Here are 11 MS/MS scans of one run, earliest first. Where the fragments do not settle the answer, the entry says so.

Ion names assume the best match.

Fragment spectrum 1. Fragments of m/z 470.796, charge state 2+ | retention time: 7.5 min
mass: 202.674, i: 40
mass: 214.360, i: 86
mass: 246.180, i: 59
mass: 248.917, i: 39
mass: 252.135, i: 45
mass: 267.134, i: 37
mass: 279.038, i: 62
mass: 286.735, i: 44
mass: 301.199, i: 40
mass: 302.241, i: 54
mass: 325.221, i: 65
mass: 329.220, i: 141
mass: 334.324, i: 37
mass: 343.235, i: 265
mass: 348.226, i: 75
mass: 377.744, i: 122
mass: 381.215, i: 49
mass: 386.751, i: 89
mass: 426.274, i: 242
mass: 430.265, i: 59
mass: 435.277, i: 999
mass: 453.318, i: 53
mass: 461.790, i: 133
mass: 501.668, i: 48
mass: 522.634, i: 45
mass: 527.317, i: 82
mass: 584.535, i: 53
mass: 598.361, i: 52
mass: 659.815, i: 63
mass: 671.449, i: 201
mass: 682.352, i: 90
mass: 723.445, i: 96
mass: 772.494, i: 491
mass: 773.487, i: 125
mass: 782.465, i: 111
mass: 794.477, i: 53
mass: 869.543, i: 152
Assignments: y2 +VK 246.180, y3 +P 343.235, b3 +K(lac)PK 426.274, b5 +AT 598.361, b7 +PV 794.477, y7-NH3 723.445, parent-H2O 2+ 461.790
Best hit: K(lac)PKATPVK
Confidence: fairly confident, 85%
Matched intensity: 20%; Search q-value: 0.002; Species: Homo sapiens

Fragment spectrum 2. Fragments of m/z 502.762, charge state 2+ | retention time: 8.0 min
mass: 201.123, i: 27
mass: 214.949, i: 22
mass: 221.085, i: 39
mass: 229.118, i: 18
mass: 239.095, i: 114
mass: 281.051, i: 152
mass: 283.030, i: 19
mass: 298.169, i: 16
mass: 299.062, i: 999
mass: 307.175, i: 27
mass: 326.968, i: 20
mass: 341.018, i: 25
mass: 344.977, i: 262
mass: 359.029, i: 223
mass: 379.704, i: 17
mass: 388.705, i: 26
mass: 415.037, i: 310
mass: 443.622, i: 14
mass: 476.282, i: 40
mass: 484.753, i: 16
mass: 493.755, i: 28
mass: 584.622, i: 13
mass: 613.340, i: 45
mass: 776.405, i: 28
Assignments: y3 +TK(lac)R 476.282, y4 +H 613.340, y4 2+ 307.175, y5 +Y 776.405, y5 2+ 388.705, b2 +EV 229.118, y4-H2O 2+ 298.169, y5-H2O 2+ 379.704, a2 201.123, parent-H2O 2+ 493.755
Best hit: EVYHTK(lac)R
Confidence: tentative, 40%

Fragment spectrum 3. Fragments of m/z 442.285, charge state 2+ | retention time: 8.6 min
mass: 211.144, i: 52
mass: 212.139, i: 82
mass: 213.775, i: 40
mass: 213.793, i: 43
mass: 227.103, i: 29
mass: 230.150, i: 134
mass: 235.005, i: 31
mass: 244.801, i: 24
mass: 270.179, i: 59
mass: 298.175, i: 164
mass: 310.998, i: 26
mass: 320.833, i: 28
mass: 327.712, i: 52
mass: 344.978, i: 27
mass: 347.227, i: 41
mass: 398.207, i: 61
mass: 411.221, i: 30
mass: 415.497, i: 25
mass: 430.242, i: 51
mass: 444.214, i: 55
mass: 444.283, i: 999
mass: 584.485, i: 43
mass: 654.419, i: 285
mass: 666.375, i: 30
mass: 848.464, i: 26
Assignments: y2 +K(lac)K 347.227, y3 +P 444.283, y5 +PI 654.419, y5 2+ 327.712, b2 +TK 230.150, b2-H2O 212.139, int. PI 211.144, int. PK(lac)-CO 270.179, int. PK(lac) 298.175
Best hit: TKPIPK(lac)K
Confidence: leaning, 65%
Could also be: TKPIPKK(lac) [doubtful, 10%]

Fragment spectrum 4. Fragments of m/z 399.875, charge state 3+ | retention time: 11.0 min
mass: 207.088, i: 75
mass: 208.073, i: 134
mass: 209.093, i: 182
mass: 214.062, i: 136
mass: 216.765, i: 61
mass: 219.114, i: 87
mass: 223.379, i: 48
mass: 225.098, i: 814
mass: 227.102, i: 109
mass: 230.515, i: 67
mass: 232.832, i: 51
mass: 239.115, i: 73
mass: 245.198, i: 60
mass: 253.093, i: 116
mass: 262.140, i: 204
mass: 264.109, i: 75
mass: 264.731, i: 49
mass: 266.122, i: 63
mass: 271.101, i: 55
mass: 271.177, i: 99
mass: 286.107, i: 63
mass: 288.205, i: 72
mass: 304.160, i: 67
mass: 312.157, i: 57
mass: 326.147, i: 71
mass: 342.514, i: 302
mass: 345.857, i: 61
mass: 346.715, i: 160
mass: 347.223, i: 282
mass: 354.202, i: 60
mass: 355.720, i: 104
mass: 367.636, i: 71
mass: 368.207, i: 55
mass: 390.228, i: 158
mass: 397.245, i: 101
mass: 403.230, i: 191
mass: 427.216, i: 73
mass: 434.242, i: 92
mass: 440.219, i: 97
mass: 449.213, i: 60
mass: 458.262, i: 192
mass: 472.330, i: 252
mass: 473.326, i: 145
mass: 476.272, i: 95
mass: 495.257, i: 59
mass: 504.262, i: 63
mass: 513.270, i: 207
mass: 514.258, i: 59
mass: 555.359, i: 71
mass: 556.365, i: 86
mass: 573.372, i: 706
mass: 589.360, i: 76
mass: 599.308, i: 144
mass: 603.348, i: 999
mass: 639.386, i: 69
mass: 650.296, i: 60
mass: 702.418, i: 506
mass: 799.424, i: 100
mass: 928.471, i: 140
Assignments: y2 +DK 262.140, y7 928.471, y8 2+ +P 513.270, y8 3+ 342.514, b5 599.308, b7 +SL 799.424, y4-NH3 495.257, y8-H2O 2+ 504.262
Best hit: ATPEK(lac)SLHDK
Confidence: tentative, 40%

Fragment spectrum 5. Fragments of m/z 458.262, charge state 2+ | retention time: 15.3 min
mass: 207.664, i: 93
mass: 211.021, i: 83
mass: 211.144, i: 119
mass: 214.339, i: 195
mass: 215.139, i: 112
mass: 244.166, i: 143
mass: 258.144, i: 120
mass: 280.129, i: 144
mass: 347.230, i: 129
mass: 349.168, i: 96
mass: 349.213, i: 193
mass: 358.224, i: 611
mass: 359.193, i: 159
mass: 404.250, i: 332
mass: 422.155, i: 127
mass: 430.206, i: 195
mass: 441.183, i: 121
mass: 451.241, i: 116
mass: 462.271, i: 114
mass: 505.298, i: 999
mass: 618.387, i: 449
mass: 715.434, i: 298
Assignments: y2 +K(lac)K 347.230, y3 +G 404.250, y4 +T 505.298, y5 +L 618.387, y6 +P 715.434, y6 2+ 358.224, y6-H2O 2+ 349.213, b3-H2O 280.129, int. PL 211.144, int. LT 215.139, int. GK(lac) 258.144, int. TGK(lac) 359.193
Best hit: EAPLTGK(lac)K
Confidence: leaning, 65%
Could also be: EAPLTGKK(lac) [doubtful, 25%]
Species: Homo sapiens

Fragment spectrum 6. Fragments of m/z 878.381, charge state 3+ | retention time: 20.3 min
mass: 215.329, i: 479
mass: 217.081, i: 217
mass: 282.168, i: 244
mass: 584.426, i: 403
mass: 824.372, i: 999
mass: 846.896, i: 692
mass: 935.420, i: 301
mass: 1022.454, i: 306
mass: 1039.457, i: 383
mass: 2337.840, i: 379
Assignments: y9 824.372, y11 +SQ 1039.457, b2 +SE 217.081, b9 935.420, b10 +S 1022.454
Best hit: SEGSSSSK(lac)LSSSM(ox)YSSQGSSGSSQSK via the M+1 peak
Confidence: tentative, 40%

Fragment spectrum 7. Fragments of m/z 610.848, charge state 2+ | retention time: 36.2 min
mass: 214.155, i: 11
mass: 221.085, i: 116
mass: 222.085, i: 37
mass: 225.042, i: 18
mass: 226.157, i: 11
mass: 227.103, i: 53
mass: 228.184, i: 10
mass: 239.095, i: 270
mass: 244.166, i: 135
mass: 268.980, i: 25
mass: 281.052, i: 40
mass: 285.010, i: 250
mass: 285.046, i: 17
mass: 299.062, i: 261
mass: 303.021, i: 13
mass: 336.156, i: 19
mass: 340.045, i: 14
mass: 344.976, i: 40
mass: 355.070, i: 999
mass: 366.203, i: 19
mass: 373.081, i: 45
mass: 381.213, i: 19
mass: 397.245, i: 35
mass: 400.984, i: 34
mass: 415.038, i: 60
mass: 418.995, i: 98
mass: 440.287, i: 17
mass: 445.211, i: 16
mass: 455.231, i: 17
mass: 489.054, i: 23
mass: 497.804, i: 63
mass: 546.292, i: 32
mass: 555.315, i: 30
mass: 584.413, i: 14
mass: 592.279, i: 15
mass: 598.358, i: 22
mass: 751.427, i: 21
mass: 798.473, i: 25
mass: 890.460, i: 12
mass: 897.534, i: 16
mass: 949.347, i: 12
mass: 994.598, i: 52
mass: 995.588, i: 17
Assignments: y2 +PK 244.166, y4 +PV 440.287, y6 +SA 598.358, y7 +K(lac) 798.473, y8 +V 897.534, y9 +P 994.598, y9 2+ 497.804, b2 +PE 227.103, y2-H2O 226.157
Best hit: PEPVK(lac)SAPVPK
Confidence: tentative, 40%

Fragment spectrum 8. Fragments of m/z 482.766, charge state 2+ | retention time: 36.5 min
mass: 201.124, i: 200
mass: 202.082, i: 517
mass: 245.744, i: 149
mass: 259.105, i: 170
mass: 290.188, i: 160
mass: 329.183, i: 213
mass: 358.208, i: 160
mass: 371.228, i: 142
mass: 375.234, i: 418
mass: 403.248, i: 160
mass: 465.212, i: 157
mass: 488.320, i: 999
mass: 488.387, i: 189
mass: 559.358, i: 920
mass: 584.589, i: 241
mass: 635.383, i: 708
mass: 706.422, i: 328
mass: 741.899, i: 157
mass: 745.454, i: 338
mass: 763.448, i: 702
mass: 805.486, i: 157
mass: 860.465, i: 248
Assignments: y2 +K(lac)R 375.234, y3 +L 488.320, y4 +A 559.358, y5 +F 706.422, y6 +G 763.448, b2 +NS 202.082, b3 +G 259.105, y2-NH3 358.208
Best hit: NSGFALK(lac)R
Confidence: fairly confident, 90%
Matched intensity: 57%; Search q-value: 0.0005; Species: Homo sapiens

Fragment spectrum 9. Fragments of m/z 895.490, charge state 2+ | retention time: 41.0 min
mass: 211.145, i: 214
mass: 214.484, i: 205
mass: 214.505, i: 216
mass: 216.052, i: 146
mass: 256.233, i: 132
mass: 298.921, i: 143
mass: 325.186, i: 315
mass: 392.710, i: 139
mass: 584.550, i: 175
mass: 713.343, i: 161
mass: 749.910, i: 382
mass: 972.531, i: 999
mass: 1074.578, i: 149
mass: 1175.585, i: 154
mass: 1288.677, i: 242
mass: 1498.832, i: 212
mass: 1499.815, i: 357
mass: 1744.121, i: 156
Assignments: y8 972.531, y11 +NTT 1288.677, y13 +PL 1498.832, y13 2+ 749.910, int. PL 211.145, int. PLN 325.186, int. PNATK(lac)E 713.343
Best hit: YKPLNTTPNATK(lac)EIK
Confidence: doubtful, 25%
Could also be: YKPLNTTPNATKEIK(lac) [doubtful, 5%]

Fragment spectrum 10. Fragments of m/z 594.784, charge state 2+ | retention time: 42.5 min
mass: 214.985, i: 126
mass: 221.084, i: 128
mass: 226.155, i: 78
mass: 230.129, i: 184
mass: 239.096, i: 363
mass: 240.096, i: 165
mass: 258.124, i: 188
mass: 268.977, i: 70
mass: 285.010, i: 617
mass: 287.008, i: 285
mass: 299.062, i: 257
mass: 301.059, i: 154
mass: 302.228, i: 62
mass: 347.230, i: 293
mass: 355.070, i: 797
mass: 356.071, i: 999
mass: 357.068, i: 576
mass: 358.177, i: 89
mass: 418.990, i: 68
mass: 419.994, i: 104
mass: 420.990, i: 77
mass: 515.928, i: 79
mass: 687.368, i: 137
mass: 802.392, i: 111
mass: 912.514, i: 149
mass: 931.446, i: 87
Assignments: y2 +K(lac)K 347.230, y5 +EYY 802.392, y6 +E 931.446, b2 +AW 258.124, a2 230.129
Best hit: AWEEYYK(lac)K
Confidence: doubtful, 35%

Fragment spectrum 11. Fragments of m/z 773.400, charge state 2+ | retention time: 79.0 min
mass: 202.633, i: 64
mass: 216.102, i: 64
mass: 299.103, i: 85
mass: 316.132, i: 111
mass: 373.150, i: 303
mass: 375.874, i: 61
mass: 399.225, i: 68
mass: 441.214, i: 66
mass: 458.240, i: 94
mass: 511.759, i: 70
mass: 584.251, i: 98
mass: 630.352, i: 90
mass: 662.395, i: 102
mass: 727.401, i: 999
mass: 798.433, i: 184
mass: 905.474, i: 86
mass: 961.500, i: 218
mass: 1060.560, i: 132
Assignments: y5 630.352, y6 +P 727.401, y7 +A 798.433, y8 +Y 961.500, y9 +V 1060.560, b2 +WE 316.132, b3 +G 373.150, int. EGLV 399.225
Best hit: WEGLVYAPPGK(lac)EK
Confidence: leaning, 70%

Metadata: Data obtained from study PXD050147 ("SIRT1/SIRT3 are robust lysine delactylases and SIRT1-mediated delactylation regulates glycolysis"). Source organism: Homo sapiens. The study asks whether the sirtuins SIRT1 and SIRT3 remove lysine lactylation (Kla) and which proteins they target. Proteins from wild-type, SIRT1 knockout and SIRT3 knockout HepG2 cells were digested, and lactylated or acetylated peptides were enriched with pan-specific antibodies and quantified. The sample: strain: HepG2; material: cells; health: hepatoblastoma; genotype: SIRT1 knockout; extract: lysine lactylation peptide enrichment (pan anti-Kla). Protein digestion was performed with trypsin. Note that the data were acquired on Q Exactive HF with HCD fragmentation.